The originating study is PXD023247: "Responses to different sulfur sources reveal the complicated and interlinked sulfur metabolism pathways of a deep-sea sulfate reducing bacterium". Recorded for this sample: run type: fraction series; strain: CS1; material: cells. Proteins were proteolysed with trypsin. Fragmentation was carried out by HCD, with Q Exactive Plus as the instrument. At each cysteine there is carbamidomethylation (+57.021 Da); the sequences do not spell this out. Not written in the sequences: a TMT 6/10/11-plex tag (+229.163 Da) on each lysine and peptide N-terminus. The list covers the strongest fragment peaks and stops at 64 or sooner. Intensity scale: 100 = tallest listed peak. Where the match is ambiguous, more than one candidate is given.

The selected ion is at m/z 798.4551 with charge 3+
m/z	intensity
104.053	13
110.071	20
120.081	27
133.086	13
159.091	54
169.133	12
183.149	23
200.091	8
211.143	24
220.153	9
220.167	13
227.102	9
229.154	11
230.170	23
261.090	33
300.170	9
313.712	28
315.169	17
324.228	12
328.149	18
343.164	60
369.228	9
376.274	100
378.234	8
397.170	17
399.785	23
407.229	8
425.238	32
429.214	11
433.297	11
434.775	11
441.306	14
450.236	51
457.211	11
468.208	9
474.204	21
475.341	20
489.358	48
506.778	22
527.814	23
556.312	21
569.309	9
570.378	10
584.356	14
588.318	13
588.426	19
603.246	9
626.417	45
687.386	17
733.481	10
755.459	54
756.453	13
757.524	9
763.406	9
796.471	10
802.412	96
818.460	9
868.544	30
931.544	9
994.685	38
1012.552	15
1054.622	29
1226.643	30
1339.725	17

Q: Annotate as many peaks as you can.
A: 376.27 [y1+], 489.36 [y2+], 626.42 [y3+], 313.71 [y3++], 755.46 [y4+], 378.23 [y4++], 868.54 [y5+], 434.78 [y5++], 1054.62 [y6+], 527.81 [y6++], 584.36 [y7++], 796.47 [y11++], 588.32 [b4+], 687.39 [b5+], 802.41 [b6+], 1012.55 [b8+], 1226.64 [b10+], 1339.73 [b11+], 369.23 [y4-H2O++], 183.15 [int. PI-CO], 211.14 [int. PI], 300.17 [int. IW], 425.24 [int. VDPI], 429.21 [int. WIE], 110.07 [immonium H], 159.09 [immonium W], 230.17 [tag ion]

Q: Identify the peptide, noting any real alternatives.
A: GTAEVDPIVDIWIEHLK - 99%

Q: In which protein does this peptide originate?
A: Sirohydrochlorin cobaltochelatase (E8L03_07730, A0ABX6NDZ4), residues 282 to 298; it is shared, with other genes numbering 1.

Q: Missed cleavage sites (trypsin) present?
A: No missed sites.

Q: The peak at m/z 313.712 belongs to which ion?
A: The peak at m/z 313.712 comes from y3++, that is, the last 3 residues (HLK), charge 2+.

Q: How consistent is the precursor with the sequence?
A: The m/z calculates to 798.4542, so the error is +1.1 ppm.